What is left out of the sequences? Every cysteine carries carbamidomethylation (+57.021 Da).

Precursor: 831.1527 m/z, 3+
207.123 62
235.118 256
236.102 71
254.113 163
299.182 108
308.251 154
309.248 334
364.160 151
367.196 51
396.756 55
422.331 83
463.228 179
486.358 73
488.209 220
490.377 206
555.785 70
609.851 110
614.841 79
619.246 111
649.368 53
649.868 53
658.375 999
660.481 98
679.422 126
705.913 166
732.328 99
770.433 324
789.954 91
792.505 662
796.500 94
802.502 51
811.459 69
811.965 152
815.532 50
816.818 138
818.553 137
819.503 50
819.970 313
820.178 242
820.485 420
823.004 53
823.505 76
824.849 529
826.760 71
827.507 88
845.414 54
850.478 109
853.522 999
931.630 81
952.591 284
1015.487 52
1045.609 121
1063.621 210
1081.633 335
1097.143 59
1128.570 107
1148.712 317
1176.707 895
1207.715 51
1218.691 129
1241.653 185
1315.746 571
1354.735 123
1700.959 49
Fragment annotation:
y7 853.52
y8 952.59
y9 1081.63
y10 1218.69
y10^2+ 609.85
y11 1315.75
y11^2+ 658.38
y15^2+ 850.48
y20^2+ 1097.14
b2 299.18
b6 679.42
b7 792.51
b7^2+ 396.76
b10 1063.62
b11 1176.71
b13^2+ 705.91
b14^2+ 770.43
b15^2+ 819.97
b19^2+ 1045.61
y11-18^2+ 649.37
y11-17^2+ 649.87
b15-17^2+ 811.46
a11 1148.71
internal PH-28 207.12
internal PH 235.12
internal PHE 364.16
internal PHEV 463.23
Assignment: [Carbamyl]-VRPVALIPSSIPHEVPQILINR
Est. probability: 0.90
PTMs: carbamylation on the N-terminus; Intensity explained: 62%; Cleavages seen: 10 of 21; Organism: Homo sapiens; Measured neutral mass: 2490.436 Da

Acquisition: organism=Homo sapiens. Experimental condition: strain: BT-474; material: cultured breast cancer cells; extract: full proteome, hydrophilic strong anion exchange fractionation; fraction: 1. Proteins were proteolysed with trypsin. Fragmentation: HCD.